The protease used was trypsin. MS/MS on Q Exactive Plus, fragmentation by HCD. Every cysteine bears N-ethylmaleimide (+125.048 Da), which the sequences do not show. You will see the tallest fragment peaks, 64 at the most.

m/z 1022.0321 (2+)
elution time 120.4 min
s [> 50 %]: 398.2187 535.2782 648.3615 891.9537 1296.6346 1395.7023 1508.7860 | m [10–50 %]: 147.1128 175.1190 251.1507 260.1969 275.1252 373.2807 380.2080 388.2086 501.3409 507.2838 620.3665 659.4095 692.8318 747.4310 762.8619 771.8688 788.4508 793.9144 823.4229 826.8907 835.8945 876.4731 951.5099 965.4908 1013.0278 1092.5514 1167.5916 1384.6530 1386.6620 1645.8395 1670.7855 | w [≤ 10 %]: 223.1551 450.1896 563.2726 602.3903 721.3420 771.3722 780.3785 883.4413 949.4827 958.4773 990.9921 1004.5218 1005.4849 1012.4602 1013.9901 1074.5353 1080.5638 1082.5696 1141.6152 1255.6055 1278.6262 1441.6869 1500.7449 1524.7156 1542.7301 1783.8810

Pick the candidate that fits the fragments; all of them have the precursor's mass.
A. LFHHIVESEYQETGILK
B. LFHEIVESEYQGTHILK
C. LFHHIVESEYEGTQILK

C
Matching b and y ions: 24 for A, 11 for B and 33 for C.

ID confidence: 99%
Interpreted peaks:
147.1128: y1
223.1551: internal HI-CO
251.1507: internal HI
260.1969: y2
275.1252: internal HH
373.2807: y3
380.2080: b3-H2O
388.2086: internal HHI
398.2187: b3
501.3409: y4
507.2838: a4
535.2782: b4
602.3903: y5
620.3665: a5
648.3615: b5
659.4095: y6
692.8318: b11 2+
721.3420: b12 2+
747.4310: b6
762.8619: b13-H2O 2+
771.8688: b13 2+
788.4508: y7
823.4229: y14 2+
826.8907: b14-H2O 2+
835.8945: b14 2+
876.4731: b7
883.4413: b15-H2O 2+
891.9537: y15 2+
951.5099: y8
965.4908: y16 2+
1013.0278: parent-H2O 2+
1074.5353: b9-H2O
1080.5638: y9
1092.5514: b9
1167.5916: y10
1255.6055: b10
1278.6262: y11-H2O
1296.6346: y11
1384.6530: b11
1395.7023: y12
1441.6869: b12
1508.7860: y13
1524.7156: b13-H2O
1542.7301: b13
1645.8395: y14
1670.7855: b14
1783.8810: b15